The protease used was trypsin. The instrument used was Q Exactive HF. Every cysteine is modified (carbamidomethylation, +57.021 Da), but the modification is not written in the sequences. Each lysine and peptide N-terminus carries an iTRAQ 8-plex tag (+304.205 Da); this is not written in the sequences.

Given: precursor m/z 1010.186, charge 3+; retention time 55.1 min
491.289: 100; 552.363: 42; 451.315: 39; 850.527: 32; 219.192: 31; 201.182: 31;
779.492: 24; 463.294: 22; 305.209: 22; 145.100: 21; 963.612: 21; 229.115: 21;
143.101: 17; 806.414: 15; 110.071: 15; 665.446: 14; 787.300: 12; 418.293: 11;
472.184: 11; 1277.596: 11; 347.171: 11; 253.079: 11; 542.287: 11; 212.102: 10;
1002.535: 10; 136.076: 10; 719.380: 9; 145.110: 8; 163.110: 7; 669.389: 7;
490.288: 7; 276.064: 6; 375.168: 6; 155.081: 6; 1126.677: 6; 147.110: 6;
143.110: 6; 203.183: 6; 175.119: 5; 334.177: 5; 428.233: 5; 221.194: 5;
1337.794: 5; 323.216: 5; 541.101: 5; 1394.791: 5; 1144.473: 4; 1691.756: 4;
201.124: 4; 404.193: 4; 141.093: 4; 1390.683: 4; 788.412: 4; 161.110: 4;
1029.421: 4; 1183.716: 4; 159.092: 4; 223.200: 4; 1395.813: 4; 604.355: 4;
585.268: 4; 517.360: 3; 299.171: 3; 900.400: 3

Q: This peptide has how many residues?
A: Number of residues: 22.

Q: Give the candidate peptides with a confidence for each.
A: WPMSPVCDIEDGPGGYLANLTK [0.99]

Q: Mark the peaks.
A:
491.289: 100 b1; 552.363: 42 y2; 451.315: 39 y1; 850.527: 32 y5; 219.192: 31 unassigned; 201.182: 31 unassigned;
779.492: 24 y4; 463.294: 22 a1; 305.209: 22 whole tag; 145.100: 21 unassigned; 963.612: 21 y6; 229.115: 21 int(DI);
143.101: 17 unassigned; 806.414: 15 b4; 110.071: 15 unassigned; 665.446: 14 y3; 787.300: 12 unassigned; 418.293: 11 unassigned;
472.184: 11 int(PVCD); 1277.596: 11 b8; 347.171: 11 unassigned; 253.079: 11 unassigned; 542.287: 11 unassigned; 212.102: 10 int(GPG);
1002.535: 10 b6; 136.076: 10 immonium Y; 719.380: 9 b3; 145.110: 8 unassigned; 163.110: 7 unassigned; 669.389: 7 y10++;
490.288: 7 unassigned; 276.064: 6 int(CD); 375.168: 6 int(PGGY); 155.081: 6 int(GP); 1126.677: 6 y7; 147.110: 6 unassigned;
143.110: 6 unassigned; 203.183: 6 unassigned; 175.119: 5 unassigned; 334.177: 5 int(GYL); 428.233: 5 unassigned; 221.194: 5 unassigned;
1337.794: 5 unassigned; 323.216: 5 unassigned; 541.101: 5 unassigned; 1394.791: 5 y11; 1144.473: 4 unassigned; 1691.756: 4 b12;
201.124: 4 int(DI-CO); 404.193: 4 unassigned; 141.093: 4 unassigned; 1390.683: 4 b9; 788.412: 4 b4-H2O; 161.110: 4 unassigned;
1029.421: 4 unassigned; 1183.716: 4 unassigned; 159.092: 4 immonium W; 223.200: 4 unassigned; 1395.813: 4 unassigned; 604.355: 4 unassigned;
585.268: 4 int(PVCDI); 517.360: 3 unassigned; 299.171: 3 int(LAN); 900.400: 3 unassigned

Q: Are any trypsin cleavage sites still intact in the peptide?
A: Missed sites: 0.

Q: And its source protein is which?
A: Putative oxidoreductase yjhC (C7M84_011879, A0A423T0C0), residues 58 to 79.

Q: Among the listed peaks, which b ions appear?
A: b1, b3, b4, b6, b8, b9 and b12.